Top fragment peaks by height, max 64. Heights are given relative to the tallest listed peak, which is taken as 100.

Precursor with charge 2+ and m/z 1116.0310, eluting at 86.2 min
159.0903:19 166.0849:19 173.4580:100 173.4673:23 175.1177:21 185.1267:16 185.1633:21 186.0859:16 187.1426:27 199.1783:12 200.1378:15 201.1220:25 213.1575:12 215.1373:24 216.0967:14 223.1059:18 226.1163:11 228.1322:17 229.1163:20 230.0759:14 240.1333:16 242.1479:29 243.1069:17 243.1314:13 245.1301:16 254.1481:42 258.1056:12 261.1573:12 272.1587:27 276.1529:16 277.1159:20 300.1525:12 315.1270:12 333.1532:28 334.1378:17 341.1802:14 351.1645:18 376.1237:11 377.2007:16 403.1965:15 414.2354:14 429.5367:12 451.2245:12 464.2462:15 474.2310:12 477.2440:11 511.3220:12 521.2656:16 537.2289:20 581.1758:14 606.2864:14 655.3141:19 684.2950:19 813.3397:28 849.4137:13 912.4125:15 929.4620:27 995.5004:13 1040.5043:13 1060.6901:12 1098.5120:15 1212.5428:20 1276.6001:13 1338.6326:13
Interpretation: ASIMFNQNINSVVEFC[+57.0215]TEK
Match confidence: 0.99
Lower-ranked matches: -
Modified residues: carbamidomethylation on C16
Elemental formula: C96H151N25O32S2
Calculated monoisotopic mass: 2230.0398 Da
Mass error: +3.4 ppm
Matched intensity: 20%
Cleavages seen: 10 of 18
Precursor neutral mass: 2230.047 Da
Stretches of unproven order: A1-I3, F5-I9, S11-V12, E18-K19
Assigned peaks: 276.1529 (y2), 377.2007 (y3), 537.2289 (y4), 684.2950 (y5), 813.3397 (y6), 912.4125 (y7), 1098.5120 (y9), 1212.5428 (y10), 272.1587 (b3), 403.1965 (b4), 254.1481 (b3-H2O)

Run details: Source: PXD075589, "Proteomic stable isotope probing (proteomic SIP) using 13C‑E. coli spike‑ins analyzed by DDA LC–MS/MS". The sample: organism: mouse gut microbiome with Escherichia coli spike-in; material: feces peptides spiked with E. coli peptides; treatment: 13C-labeled E. coli peptide spike-in; dose: 50 atom% 13C. Protein cleavage by trypsin. Fragment spectra were generated by HCD and measured on Orbitrap Fusion.